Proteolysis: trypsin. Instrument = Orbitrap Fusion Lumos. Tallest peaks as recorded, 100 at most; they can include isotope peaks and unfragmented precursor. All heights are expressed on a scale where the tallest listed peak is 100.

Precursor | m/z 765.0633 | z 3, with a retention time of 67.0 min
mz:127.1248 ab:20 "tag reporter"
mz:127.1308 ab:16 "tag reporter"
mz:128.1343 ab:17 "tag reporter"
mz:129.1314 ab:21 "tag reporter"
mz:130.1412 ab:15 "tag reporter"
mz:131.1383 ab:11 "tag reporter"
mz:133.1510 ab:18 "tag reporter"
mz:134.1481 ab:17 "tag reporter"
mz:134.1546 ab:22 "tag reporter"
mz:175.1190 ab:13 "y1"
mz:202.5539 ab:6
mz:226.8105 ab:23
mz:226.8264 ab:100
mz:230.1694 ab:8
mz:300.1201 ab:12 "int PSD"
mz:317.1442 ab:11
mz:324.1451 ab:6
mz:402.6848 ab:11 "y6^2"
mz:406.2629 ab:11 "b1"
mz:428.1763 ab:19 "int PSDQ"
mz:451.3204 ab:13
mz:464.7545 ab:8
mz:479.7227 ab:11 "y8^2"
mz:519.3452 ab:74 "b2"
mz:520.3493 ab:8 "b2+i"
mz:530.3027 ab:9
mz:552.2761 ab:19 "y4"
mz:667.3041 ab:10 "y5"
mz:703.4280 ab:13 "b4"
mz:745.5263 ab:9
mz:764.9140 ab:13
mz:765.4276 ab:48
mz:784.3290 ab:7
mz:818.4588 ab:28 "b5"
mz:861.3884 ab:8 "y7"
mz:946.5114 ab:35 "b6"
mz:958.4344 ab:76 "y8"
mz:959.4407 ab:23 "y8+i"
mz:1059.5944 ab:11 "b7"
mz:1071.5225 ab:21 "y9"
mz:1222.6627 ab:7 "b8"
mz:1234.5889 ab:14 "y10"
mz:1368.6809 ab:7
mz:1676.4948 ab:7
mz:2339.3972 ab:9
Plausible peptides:
1. [TMTpro]-TIPSDQLYLPGHDYVDR (99%)
Mass error: -1.3 ppm
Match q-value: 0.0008
Observed mass: 2292.168 Da
Termini: one end was not made by the enzyme